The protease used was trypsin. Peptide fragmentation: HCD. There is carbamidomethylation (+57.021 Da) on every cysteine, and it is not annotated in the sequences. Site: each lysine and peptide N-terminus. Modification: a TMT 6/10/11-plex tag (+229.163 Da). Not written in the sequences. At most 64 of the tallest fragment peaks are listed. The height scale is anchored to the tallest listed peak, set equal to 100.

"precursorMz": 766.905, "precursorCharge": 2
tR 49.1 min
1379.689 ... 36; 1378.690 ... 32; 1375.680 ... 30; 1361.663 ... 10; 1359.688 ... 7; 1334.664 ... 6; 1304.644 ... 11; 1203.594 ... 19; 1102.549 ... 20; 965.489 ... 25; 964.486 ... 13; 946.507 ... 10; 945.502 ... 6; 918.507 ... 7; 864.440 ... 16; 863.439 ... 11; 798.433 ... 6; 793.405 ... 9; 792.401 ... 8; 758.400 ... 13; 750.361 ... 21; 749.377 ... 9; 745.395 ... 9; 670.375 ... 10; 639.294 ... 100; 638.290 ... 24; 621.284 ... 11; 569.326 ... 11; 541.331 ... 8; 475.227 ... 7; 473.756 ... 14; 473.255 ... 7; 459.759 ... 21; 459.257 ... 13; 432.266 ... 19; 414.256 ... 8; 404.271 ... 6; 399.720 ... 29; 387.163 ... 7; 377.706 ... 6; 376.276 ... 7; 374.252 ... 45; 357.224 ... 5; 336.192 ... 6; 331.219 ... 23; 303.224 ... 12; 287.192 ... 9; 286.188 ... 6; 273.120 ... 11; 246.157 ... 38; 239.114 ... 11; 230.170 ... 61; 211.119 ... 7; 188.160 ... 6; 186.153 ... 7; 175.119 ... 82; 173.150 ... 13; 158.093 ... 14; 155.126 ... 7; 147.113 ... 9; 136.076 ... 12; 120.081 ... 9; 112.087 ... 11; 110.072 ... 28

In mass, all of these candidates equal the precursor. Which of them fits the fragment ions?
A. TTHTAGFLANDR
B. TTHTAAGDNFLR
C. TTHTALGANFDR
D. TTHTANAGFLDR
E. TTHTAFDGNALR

A, i.e. TTHTAGFLANDR. Matched b and y ion counts: 13 for A, 8 for B, 8 for C, 8 for D and 8 for E.

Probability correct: 0.99
Peak identities: 175.119 [y1+], 230.170 [whole tag], 399.720 [b6++], 110.072 [imm. H], 331.219 [b1+], 432.266 [b2+], 158.093 [y1-NH3+], 758.400 [prec-NH3++], 964.486 [y9+], 303.224 [a1+], 569.326 [b3+], 273.120 [y2-NH3+], 112.087 [imm. R-NH3], 863.439 [y8+], 670.375 [b4+], 120.081 [imm. F], 792.401 [y7+], 541.331 [a3+], 414.256 [b2-H2O+], 387.163 [y3-NH3+], 473.255 [b7++], 475.227 [y4+], 945.502 [b7+], 798.433 [b6+], 404.271 [a2+]